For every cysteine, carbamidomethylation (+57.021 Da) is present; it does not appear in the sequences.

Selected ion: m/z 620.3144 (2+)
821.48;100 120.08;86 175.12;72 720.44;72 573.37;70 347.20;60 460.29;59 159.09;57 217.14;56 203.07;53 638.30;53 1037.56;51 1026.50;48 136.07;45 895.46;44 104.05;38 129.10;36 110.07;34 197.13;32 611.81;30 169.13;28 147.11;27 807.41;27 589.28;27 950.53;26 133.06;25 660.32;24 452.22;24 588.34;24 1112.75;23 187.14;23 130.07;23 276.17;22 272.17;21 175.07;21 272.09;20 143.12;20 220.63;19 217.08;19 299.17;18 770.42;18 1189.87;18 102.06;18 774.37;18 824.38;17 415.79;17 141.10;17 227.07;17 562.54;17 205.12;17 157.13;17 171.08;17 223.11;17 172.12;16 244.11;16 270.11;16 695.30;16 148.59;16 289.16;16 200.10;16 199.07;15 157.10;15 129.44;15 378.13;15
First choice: SDSETFLIATR (very strong, 99%)
Elemental formula: C53H86N14O20; Share of listed intensity explained: 37%; Cleavages seen: 9 of 10; Protein: Transcription elongation factor GreA (greA, P9WMT9); Measured neutral mass: 1238.614 Da; Stretches of unproven order: S1-D2
Explained peaks:
y7	821.48
F immonium	120.08
y1	175.12
y6	720.44
y5	573.37
y3	347.20
y4	460.29
b2	203.07
y9	1037.56
y8	950.53
y2	276.17
a2	175.07
b3-H2O	272.09
E immonium	102.06

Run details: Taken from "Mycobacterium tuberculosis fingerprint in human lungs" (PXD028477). The study's record names Homo sapiens and Mycobacterium tuberculosis H37Rv. Sample details: material: exhaled breath condensate; extract: total protein, trypsin digest. Cleaved with trypsin. Spectra were acquired on Q Exactive HF-X.